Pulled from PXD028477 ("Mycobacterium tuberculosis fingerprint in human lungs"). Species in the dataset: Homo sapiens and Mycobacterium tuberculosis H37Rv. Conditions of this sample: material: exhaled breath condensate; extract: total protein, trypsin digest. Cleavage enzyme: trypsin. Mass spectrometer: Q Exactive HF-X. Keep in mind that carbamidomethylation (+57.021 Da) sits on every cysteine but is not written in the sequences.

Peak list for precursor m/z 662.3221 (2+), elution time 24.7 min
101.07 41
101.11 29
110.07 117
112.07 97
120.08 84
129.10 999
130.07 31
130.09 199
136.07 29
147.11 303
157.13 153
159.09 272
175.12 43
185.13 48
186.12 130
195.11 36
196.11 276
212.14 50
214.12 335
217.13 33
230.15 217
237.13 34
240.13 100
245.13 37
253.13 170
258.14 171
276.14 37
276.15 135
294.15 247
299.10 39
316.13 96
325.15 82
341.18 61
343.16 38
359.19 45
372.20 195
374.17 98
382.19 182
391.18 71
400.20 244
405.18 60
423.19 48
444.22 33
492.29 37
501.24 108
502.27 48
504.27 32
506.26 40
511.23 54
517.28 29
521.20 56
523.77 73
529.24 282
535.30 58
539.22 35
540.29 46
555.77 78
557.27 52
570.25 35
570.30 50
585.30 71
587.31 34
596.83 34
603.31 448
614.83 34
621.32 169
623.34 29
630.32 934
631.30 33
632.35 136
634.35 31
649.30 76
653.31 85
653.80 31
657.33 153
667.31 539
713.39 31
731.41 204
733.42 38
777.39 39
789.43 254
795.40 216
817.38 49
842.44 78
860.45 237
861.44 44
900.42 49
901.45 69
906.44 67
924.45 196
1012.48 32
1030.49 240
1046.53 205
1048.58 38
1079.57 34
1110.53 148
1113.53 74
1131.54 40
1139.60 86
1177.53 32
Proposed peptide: [+27.9949]-GKWEKPFEM[+15.9949]K
P(correct): 0.85
Calculated mass: 1322.6329 Da | Error: -2.5 ppm | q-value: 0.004 | Protein match: Alpha-1-antiproteinase (SERPINA1, P34955) | Location: 214-223 | Precursor neutral mass: 1322.630 Da | Stretches of unproven order: G1-K2
Annotation: 129.10 = y1-H2O, 630.32 = parent-CH4SO++, 667.31 = y5, 603.31 = y5-CH4SO, 214.12 = b2, 147.11 = y1, 529.24 = b4, 196.11 = b2-H2O, 159.09 = imm. W, 294.15 = y2, 400.20 = b3, 1030.49 = b8, 860.45 = y7-CH4SO, 230.15 = y2-CH4SO, 795.40 = y6, 1046.53 = y8-CH4SO, 731.41 = y6-CH4SO, 130.09 = y1-NH3, 924.45 = y7, 372.20 = a3, 382.19 = b3-H2O, 258.14 = int EK, 657.33 = b5, 1110.53 = y8, 186.12 = a2, 501.24 = a4, 240.13 = int EK-H2O, 374.17 = int PFE, 316.13 = int WE, 653.31 = parent-H2O++, 120.08 = imm. F, 325.15 = y5-H2O++, 555.77 = y8++, 649.30 = y5-H2O, 1113.53 = b9-CH4SO, 523.77 = y8-CH4SO++, 901.45 = b7, 906.44 = y7-H2O, 405.18 = y3-H2O, 521.20 = int PFEM[+15.9949], 511.23 = b4-H2O, 423.19 = y3, 502.27 = int EKPF, 359.19 = y3-CH4SO, 506.26 = y4-CH4SO, 777.39 = y6-H2O, 276.14 = y2-H2O, 245.13 = int PF, 570.25 = y4, 444.22 = int KWE, 217.13 = int PF-CO, 1177.53 = b9, 1012.48 = b8-H2O, 653.80 = parent-NH3++, 101.11 = imm. K